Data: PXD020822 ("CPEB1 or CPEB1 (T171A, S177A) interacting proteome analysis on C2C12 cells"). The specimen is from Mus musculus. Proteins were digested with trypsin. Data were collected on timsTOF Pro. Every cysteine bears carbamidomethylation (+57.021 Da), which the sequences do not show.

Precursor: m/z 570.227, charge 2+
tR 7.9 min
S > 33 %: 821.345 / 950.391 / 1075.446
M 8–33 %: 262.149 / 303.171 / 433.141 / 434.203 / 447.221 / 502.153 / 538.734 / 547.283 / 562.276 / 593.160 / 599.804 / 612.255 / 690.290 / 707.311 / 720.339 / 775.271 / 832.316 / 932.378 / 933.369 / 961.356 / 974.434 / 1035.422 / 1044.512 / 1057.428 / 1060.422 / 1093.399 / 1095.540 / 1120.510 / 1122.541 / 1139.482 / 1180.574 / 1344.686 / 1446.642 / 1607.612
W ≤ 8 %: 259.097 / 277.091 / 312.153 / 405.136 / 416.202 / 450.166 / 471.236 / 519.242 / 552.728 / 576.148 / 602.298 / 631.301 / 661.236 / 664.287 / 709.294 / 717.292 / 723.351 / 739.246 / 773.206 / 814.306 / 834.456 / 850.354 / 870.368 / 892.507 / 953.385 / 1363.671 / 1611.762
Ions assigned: 262.149 y2 +SR; 434.203 y4 +GD; 547.283 y5 +L; 707.311 y6 +C; 821.345 y7 +N; 950.391 y8 +E; 433.141 b3 +[Acetyl]-M[Oxidation]EN; 593.160 b4 +C; 690.290 y6-NH3; 932.378 y8-H2O; 933.369 y8-NH3; 576.148 b4-NH3; 405.136 a3
Sequence: [Acetyl]-M[Oxidation]ENCLGDSR
Confidence: high, 99%
Molecular formula: C42H70N14O19S2 | Monoisotopic mass: 1138.4383 Da | Explained intensity: 38% | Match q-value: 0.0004 | Species: Mus musculus | Residues the ladder does not order: G6-D7, S8-R9